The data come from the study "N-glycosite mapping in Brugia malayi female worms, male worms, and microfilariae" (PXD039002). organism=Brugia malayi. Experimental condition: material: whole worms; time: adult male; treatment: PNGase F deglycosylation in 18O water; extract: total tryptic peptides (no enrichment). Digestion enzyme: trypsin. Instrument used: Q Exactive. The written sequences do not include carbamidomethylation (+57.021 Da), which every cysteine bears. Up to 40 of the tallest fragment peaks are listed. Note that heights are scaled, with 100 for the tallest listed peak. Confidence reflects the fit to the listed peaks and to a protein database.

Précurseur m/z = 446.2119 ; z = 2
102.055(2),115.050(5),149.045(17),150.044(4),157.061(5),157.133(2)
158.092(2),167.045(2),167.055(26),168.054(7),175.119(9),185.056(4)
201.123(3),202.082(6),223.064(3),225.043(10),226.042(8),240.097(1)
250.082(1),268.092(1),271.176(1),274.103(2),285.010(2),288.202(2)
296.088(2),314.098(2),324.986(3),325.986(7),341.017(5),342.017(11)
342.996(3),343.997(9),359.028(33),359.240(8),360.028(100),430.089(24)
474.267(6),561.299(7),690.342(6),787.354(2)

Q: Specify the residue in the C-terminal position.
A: Arginine (R).

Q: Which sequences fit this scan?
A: SNESDAIR
Estimated confidence: 99%

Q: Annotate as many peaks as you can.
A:
m/z 175.119: y1
m/z 359.240: y3
m/z 561.299: y5
m/z 474.267: y4
m/z 202.082: b2
m/z 690.342: y6
m/z 185.056: b2-NH3
m/z 314.098: b3-NH3
m/z 158.092: y1-NH3
m/z 102.055: Imm-E
m/z 288.202: y2
m/z 787.354: y7-NH3
m/z 271.176: y2-NH3